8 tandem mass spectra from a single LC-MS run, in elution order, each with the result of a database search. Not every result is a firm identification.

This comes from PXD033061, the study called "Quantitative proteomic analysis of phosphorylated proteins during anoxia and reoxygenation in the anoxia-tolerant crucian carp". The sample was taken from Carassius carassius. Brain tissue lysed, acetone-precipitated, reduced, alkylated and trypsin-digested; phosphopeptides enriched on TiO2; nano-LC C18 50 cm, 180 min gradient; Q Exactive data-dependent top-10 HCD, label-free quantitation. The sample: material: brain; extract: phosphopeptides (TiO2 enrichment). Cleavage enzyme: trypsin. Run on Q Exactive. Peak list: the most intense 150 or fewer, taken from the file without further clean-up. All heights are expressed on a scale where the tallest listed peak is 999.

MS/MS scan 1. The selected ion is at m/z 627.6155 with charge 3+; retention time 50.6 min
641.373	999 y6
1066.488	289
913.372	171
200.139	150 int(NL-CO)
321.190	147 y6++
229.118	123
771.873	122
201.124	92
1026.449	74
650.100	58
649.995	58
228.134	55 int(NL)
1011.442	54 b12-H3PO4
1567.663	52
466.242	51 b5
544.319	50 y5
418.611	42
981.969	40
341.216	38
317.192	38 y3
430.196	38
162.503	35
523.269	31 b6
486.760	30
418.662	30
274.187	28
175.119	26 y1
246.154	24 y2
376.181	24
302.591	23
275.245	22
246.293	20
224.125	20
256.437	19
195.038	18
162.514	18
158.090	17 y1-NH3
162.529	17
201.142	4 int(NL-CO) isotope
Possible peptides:
1) SAGHLGTSSS(ph)GSMPNLAAR (long shot, 20%)
2) SAGHLGTSS(ph)SGSMPNLAAR (long shot, 20%)
3) SAGHLGTS(ph)SSGSMPNLAAR (long shot, 20%)
4) SAGHLGTSSSGS(ph)MPNLAAR (long shot, 10%)

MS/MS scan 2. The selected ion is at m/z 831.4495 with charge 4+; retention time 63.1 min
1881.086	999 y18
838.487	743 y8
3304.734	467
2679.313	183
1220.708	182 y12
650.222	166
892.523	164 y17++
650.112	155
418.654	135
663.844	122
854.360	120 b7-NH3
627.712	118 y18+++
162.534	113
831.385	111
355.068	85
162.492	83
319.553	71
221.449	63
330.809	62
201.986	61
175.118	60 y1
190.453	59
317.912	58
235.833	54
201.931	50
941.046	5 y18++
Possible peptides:
1) QRPPS(ph)PQPSATSKPPPIQKPALTPTGPPTLR (toss-up, 50%)

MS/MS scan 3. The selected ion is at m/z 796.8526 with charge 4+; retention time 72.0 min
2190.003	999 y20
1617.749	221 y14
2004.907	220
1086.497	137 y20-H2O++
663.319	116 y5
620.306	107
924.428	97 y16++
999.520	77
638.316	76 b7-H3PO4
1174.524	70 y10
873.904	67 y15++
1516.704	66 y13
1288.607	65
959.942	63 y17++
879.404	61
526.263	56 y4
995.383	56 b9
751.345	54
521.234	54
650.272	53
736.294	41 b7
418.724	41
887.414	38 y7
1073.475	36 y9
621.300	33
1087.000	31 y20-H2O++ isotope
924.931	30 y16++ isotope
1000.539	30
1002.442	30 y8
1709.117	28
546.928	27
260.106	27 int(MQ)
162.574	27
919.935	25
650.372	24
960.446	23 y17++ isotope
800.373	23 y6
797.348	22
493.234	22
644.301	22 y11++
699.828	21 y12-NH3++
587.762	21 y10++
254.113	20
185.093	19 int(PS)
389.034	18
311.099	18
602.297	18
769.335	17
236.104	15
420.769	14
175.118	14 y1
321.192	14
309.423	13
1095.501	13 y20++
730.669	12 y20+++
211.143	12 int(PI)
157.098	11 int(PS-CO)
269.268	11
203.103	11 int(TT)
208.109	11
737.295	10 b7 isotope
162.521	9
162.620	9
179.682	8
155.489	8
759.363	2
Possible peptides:
1) DGSS(ph)PIVMQPSSATETTQLTADSHHTSYR (likely, 80%)
2) DGS(ph)SPIVMQPSSATETTQLTADSHHTSYR (long shot, 20%)

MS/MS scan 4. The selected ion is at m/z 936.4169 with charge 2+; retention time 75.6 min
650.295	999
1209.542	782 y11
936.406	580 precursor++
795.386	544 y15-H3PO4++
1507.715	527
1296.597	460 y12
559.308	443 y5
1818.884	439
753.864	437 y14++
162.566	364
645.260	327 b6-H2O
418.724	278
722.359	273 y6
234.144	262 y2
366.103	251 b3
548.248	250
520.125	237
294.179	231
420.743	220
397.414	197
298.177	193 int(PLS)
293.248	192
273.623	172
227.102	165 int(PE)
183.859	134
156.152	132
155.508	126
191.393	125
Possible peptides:
1) SPT(ph)PLSGAQAC(cam)YPEVSK (toss-up, 55%)
2) S(ph)PTPLSGAQAC(cam)YPEVSK (long shot, 35%)

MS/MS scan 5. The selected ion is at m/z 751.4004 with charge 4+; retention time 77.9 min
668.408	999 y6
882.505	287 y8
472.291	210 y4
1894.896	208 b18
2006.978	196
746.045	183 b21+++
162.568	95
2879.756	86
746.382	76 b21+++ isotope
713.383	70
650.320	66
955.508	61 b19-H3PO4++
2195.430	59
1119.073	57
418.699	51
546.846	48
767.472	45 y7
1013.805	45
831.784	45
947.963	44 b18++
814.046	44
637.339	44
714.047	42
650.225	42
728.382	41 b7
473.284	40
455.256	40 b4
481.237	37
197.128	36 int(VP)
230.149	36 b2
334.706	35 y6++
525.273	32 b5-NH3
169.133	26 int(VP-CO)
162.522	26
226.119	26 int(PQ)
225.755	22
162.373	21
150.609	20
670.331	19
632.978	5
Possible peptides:
1) TKPQSSVPAS(ph)PQKGHAVNLLDVPVPVTR (very likely, 85%)

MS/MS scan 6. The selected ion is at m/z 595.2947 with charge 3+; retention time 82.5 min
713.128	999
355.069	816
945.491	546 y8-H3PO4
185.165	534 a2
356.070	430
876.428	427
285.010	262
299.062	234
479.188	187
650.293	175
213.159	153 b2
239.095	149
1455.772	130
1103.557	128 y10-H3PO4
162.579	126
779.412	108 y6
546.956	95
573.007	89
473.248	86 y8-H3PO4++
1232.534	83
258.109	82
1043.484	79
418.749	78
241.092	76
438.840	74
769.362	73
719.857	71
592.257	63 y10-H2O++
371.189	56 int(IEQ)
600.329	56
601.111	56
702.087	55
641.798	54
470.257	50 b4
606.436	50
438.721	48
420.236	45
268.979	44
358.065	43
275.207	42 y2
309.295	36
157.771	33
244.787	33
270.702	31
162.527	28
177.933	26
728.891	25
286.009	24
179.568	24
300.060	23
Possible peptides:
1) VIEQLGTPS(ph)PEFMKK (very likely, 90%)

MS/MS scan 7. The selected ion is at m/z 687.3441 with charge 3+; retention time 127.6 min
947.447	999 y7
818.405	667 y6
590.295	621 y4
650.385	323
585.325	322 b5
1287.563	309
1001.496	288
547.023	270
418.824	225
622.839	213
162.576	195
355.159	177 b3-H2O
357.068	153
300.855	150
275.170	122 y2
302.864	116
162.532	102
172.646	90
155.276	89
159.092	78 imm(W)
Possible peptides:
1) DKEIVTAQDLEDIWEQK (very likely, 90%)

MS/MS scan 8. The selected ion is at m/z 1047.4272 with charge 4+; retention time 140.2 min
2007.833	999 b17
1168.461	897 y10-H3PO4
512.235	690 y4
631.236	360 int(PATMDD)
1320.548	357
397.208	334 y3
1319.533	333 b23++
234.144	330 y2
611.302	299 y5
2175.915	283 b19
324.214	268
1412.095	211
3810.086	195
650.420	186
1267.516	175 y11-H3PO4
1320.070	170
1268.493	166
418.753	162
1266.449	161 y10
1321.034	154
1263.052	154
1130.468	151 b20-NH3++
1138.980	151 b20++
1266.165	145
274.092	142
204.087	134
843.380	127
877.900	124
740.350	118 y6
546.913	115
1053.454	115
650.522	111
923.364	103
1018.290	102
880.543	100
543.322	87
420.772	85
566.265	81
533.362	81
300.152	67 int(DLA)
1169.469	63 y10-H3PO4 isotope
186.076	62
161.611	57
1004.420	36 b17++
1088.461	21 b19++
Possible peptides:
1) KHLGDFFGMSNSYAEC(cam)YPATMDDLAVDS(ph)DEEVDYSK (very likely, 90%)